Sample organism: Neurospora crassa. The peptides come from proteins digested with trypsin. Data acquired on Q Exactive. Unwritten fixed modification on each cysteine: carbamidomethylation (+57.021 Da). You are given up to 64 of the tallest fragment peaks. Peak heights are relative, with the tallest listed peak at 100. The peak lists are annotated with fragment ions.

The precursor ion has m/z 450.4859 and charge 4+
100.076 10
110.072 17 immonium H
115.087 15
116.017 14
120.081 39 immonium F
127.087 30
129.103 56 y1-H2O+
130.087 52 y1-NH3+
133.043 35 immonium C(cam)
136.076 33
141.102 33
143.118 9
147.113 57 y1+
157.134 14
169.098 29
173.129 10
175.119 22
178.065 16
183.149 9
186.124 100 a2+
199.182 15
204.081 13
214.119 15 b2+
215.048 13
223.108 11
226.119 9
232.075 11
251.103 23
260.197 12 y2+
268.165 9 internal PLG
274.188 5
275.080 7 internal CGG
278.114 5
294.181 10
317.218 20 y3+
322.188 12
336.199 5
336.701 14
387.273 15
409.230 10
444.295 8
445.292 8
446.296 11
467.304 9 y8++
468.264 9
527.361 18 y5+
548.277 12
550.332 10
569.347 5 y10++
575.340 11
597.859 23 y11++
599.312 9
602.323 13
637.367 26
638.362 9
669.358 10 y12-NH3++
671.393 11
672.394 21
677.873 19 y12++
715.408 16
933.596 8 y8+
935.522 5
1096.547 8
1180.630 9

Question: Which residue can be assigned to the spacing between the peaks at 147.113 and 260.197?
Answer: The separation is 113.084, consistent with leucine or isoleucine (L/I) at residue mass 113.084.

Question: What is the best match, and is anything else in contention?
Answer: NVACCGGFHRLPLGIK, probability 99%

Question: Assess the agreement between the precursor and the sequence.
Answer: The error is +0.8 ppm relative to the theoretical m/z of 450.4855.

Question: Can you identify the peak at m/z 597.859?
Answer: m/z 597.859 is y11++: the last 11 residues (GGFHRLPLGIK), charge 2+.